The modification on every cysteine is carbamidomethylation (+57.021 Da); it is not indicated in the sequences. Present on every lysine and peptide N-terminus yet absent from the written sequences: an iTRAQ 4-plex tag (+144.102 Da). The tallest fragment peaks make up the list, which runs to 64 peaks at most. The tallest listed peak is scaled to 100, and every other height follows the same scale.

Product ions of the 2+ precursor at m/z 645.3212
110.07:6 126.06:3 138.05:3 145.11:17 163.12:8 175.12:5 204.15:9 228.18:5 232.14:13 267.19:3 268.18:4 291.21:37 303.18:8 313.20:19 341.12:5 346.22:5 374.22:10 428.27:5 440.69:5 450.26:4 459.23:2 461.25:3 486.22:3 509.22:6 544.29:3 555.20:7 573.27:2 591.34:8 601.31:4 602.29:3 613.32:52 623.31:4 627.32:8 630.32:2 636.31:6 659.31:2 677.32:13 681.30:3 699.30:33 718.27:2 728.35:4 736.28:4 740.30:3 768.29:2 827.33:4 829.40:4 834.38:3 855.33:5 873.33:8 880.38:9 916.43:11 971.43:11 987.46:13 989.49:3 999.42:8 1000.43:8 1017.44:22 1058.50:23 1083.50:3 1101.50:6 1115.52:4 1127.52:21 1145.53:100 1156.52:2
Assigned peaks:
291.21 → y1
699.30 → b6
1058.50 → y8
145.11 → cleaved tag
987.46 → y7
232.14 → b1
916.43 → y6
971.43 → a8
374.22 → b3
204.15 → a1
303.18 → b2
1000.43 → b8 M+1
999.42 → b8
591.34 → y3
636.31 → precursor-H2O(2+)
110.07 → immonium H
346.22 → a3
428.27 → y2
728.35 → y4
829.40 → y5
681.30 → b6-H2O
461.25 → b4
544.29 → b5-H2O
Best match: SAASTDYHK with a sodium ion in place of a proton (+21.982 Da) (unlocalised)
Probability correct: 90%
Species: Mus musculus

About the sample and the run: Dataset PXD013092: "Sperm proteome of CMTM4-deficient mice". organism=Mus musculus. Sample details: material: sperm; itraq mix: Cmtm4 knockout and wild type. The protein sample was treated with trypsin for digestion. The experiment used Q Exactive as its mass spectrometer.